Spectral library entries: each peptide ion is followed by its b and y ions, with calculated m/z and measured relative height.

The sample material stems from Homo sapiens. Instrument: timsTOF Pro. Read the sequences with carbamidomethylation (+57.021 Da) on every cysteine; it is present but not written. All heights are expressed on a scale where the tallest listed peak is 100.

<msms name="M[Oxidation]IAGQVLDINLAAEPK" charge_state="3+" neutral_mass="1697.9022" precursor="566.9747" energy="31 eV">
<Mz>244.166 261.127 332.164 373.208 389.185 428.250 444.245 515.282 517.244 616.312 628.366 729.396 742.409 844.423 855.493 957.507 970.520 1071.550 1083.604</Mz>
<RelativeIntensity>25 30 59 48 36 13 28 97 100 84 21 26 57 57 36 35 31 32 26</RelativeIntensity>
<ann>"y(2)" "b(2)" "b(3)" "y(3)" "b(4)" "y(8)++" "y(4)" "y(5)" "b(5)" "b(6)" "y(6)" "b(7)" "y(7)" "b(8)" "y(8)" "b(9)" "y(9)" "b(10)" "y(10)"</ann>
</msms>

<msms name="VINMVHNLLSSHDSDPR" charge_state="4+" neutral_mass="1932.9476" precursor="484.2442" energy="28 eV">
<Mz>272.172 458.243 461.252 474.231 561.310 589.258 694.370 726.317 813.349 900.381 1240.592</Mz>
<RelativeIntensity>100 23 3 27 24 15 35 17 17 25 16</RelativeIntensity>
<ann>"y(2)" "b(4)" "b(8)++" "y(4)" "b(10)++" "y(5)" "b(6)" "y(6)" "y(7)" "y(8)" "y(11)"</ann>
</msms>

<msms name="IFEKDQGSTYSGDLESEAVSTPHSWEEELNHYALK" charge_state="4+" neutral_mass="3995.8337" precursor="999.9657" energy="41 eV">
<Mz>429.745 518.297 558.788 628.793 633.324 714.818 761.383 818.404 828.394 835.881 858.483 876.921 905.436 927.444 943.918 970.961 1006.484 1020.495 1028.971 1056.013 1120.535 1169.547 1228.572 1313.601 1371.138 1428.628 1655.781</Mz>
<RelativeIntensity>49 38 44 89 43 86 81 62 43 86 52 26 25 60 58 100 67 62 24 59 7 31 59 48 47 14 34</RelativeIntensity>
<ann>"y(7)++" "b(4)" "y(9)++" "b(11)++" "b(5)" "b(13)++" "b(6)" "b(7)" "y(13)++" "b(15)++" "y(7)" "y(14)++" "b(8)" "y(15)++" "b(17)++" "y(16)++" "b(9)" "y(17)++" "b(19)++" "y(18)++" "y(19)++" "b(10)" "y(21)++" "b(12)" "y(24)++" "b(13)" "y(13)"</ann>
</msms>

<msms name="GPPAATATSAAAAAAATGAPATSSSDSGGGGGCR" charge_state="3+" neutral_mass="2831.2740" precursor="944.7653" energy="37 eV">
<Mz>394.208 563.235 592.733 667.341 676.778 740.808 791.332 822.316 825.410 826.850 896.447 967.484 996.380 1184.460 1251.633 1255.497 1352.550</Mz>
<RelativeIntensity>75 35 83 31 100 76 91 77 31 82 16 43 49 41 67 51 28</RelativeIntensity>
<ann>"b(5)" "y(6)" "y(13)++" "b(8)" "y(15)++" "y(17)++" "y(18)++" "y(9)" "b(10)" "y(19)++" "b(11)" "b(12)" "y(11)" "y(13)" "b(16)" "y(14)" "y(15)"</ann>
</msms>

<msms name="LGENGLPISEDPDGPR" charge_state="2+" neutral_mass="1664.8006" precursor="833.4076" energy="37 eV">
<Mz>300.155 329.193 414.198 444.220 471.220 541.273 584.304 656.300 681.357 785.342 794.441 872.374 881.473 985.458 1082.511</Mz>
<RelativeIntensity>29 46 33 31 64 46 100 10 40 28 45 15 18 33 58</RelativeIntensity>
<ann>"b(3)" "y(3)" "b(4)" "y(4)" "b(5)" "y(5)" "b(6)" "y(6)" "b(7)" "y(7)" "b(8)" "y(8)" "b(9)" "y(9)" "y(10)"</ann>
</msms>